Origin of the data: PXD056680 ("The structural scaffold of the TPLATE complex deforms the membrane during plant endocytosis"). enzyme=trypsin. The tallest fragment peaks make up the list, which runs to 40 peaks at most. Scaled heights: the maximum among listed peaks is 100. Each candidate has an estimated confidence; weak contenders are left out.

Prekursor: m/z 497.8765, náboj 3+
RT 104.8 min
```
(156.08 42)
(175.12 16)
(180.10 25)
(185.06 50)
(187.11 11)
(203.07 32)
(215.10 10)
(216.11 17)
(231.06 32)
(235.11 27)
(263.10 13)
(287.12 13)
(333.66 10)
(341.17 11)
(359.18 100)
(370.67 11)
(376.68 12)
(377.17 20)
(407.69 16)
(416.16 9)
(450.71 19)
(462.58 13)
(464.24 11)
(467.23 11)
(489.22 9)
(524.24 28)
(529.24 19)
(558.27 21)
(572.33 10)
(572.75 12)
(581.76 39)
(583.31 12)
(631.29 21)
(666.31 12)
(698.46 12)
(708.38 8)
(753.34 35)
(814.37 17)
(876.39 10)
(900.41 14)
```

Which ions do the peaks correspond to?
156.08 = y1 | 287.12 = y2 | 416.16 = y3 | 529.24 = y4 | 666.31 = y5 | 333.66 = y5 2+ | 753.34 = y6 | 377.17 = y6 2+ | 900.41 = y7 | 450.71 = y7 2+ | 524.24 = y8 2+ | 581.76 = y9 2+ | 631.29 = y10 2+ | 231.06 = b2 | 572.75 = y9-H2O 2+ | 203.07 = a2 | 187.11 = internal DV-CO | 215.10 = internal DV | 235.11 = internal FS | 263.10 = internal DF | 467.23 = internal SHLE

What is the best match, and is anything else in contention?
- DDVDFFSHLEMH (99%)